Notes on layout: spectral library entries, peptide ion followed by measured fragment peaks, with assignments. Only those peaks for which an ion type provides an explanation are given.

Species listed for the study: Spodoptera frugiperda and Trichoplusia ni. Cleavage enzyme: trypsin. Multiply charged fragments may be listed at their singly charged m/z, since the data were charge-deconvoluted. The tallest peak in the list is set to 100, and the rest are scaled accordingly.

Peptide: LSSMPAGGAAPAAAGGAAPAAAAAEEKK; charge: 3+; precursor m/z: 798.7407
    115.0869 (6) "int AA-CO"
    129.1024 (16) "y1-H2O"
    141.1022 (13) "int PA-CO"
    143.0815 (5) "int AA"
    147.1128 (8) "y1"
    169.0972 (23) "int PA"
    183.1129 (9) "b2-H2O"
    186.0874 (12) "int AGG"
    201.1232 (9) "b2"
    226.1182 (5) "int PAG"
    240.1342 (28) "int AAP"
    257.1244 (10) "int AGGA"
    270.1448 (62) "b3-H2O"
    275.2078 (8) "y2"
    283.1406 (13) "int PAGG"
    288.1555 (22) "b3"
    311.1711 (18) "int AAPA"
    354.1768 (20) "int PAGGA"
    382.2091 (10) "int PAAAA"
    453.2460 (7) "int PAAAAA"
    533.2950 (5) "y4"
    604.3314 (8) "y5"
    675.3674 (10) "y6"
    746.4039 (11) "y7"
    817.4422 (14) "y8"
    843.4023 (9) "b10"
    888.4791 (8) "y9"
    940.4542 (5) "b11"
    985.5312 (100) "y10"
    1011.4944 (16) "b12"
    1056.5699 (21) "y11"
    1082.5297 (16) "b13"
    1153.5684 (6) "b14"
    1184.6281 (7) "y13"
    1241.6479 (24) "y14"
    1312.6857 (14) "y15"
    1551.8148 (39) "y18"
Conf.: confident, 99%